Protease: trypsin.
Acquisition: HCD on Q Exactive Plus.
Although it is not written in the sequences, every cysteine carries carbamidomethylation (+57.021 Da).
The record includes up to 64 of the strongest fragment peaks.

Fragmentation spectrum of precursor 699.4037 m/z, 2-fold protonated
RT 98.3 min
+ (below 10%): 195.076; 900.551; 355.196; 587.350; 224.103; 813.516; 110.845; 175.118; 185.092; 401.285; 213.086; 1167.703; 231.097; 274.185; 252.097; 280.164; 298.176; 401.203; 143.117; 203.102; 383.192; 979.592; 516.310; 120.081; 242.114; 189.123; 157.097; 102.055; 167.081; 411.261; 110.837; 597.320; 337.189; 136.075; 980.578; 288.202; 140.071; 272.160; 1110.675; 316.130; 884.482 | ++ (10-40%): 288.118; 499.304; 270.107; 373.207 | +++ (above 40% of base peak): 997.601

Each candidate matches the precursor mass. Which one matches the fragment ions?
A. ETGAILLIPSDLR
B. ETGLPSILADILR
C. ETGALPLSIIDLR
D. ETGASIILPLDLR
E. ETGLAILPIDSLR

Option B: ETGLPSILADILR. A count of matched b and y ions gives 6 for A, 14 for B, 7 for C, 7 for D and 9 for E.

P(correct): 99%
Fragment ions: [(102.06, "a1"), (157.10, "int. PS-CO"), (167.08, "int. PS-H2O"), (175.12, "y1"), (185.09, "int. PS"), (203.10, "a2"), (213.09, "b2-H2O"), (231.10, "b2"), (270.11, "b3-H2O"), (272.16, "int. TGL"), (280.16, "int. LPS-H2O"), (288.12, "b3"), (288.20, "y2"), (298.18, "int. LPS"), (355.20, "int. GLPS"), (373.21, "a4"), (383.19, "b4-H2O"), (401.20, "b4"), (401.29, "y3"), (411.26, "int. LPSI"), (499.30, "y9++"), (516.31, "y4"), (587.35, "y5"), (597.32, "int. PSILAD"), (813.52, "y7"), (900.55, "y8"), (979.59, "y9-H2O"), (980.58, "y9-NH3"), (997.60, "y9"), (1110.68, "y10"), (1167.70, "y11")]